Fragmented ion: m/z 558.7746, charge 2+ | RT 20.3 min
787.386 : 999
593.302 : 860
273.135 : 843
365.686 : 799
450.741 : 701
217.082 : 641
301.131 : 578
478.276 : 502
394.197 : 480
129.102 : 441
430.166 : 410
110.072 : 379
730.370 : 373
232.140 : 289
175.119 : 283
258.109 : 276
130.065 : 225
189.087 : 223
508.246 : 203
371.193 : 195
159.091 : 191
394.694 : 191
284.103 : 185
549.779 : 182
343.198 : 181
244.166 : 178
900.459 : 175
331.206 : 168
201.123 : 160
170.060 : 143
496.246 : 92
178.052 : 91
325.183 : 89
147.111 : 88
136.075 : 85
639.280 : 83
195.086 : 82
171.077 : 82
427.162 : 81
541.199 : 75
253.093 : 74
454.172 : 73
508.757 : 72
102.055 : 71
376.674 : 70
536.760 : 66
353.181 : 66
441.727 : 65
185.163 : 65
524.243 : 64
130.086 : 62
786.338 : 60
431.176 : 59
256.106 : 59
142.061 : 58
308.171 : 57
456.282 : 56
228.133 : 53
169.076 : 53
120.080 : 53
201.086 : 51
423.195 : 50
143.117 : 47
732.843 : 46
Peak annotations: 175.119 [y1 +R]; 232.140 [y2 +G]; 331.206 [y3 +V]; 478.276 [y4 +F]; 593.302 [y5 +N[Deamidated]]; 730.370 [y6 +H]; 365.686 [y6++]; 787.386 [y7 +G]; 394.197 [y7++]; 900.459 [y8 +L]; 450.741 [y8++]; 508.246 [y9++ +D]; 217.082 [b2 +TD]; 524.243 [b5 +LGH]; 639.280 [b6 +N[Deamidated]]; 786.338 [b7 +F]; 189.087 [a2]; 549.779 [precursor-H2O++]; 195.086 [int. GH]; 253.093 [int. HN[Deamidated]]; 308.171 [int. LGH]; 423.195 [int. DLGH]; 110.072 [Imm-H]; 120.080 [Imm-F]
First choice: TDLGHN[Deamidated]FVGR, probability 0.99
Formula: C48H73N15O16
Calculated monoisotopic mass: 1115.5360 Da
Mass error: -1.2 ppm
Cleavages seen: 9 of 9
Source protein: Cell wall-associated protease (wprA, P54423)
Location: 478-487
Order not fixed by the main ion series: none

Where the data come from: Derived from Bacillus subtilis. Sample conditions: strain: NCIB3610. The proteins were cleaved with trypsin. MS instrument: Q Exactive.